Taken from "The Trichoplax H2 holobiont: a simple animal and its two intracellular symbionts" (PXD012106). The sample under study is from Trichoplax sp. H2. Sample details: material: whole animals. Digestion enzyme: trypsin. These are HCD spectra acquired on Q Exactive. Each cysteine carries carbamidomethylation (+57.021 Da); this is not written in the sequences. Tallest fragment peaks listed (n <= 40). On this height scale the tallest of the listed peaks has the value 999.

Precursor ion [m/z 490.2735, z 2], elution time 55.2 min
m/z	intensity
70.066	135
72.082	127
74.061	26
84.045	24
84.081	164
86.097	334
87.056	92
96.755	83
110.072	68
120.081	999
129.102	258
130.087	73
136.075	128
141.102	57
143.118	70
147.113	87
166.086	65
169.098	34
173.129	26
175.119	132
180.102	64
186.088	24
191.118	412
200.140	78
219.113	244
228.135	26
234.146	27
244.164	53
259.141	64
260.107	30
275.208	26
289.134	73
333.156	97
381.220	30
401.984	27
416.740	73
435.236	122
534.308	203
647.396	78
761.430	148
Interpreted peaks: 72.08 = immonium V | 84.08 = immonium K-NH3 | 86.10 = immonium L/I | 87.06 = immonium N | 120.08 = immonium F | 129.10 = y1-H2O | 130.09 = y1-NH3 | 147.11 = y1 | 186.09 = internal-AN | 191.12 = a2 | 200.14 = internal-NI-CO | 219.11 = b2 | 228.14 = internal-NI | 259.14 = y4-NH3 2+ | 260.11 = internal-VC | 275.21 = y2 | 289.13 = internal-CK | 333.16 = b3 | 381.22 = y6 2+ | 416.74 = y7 2+ | 435.24 = y3 | 534.31 = y4 | 647.40 = y5 | 761.43 = y6
Proposed peptide: FANIVCKK 99%
Formula: C44H74N12O11S | Monoisotopic mass: 978.5321 Da | Protein match: Small ribosomal subunit protein uS13 (TRIADDRAFT_35456, B3RN79) | Location: 41-48 | Observed mass: 978.532 Da | Order not fixed by the main ion series: none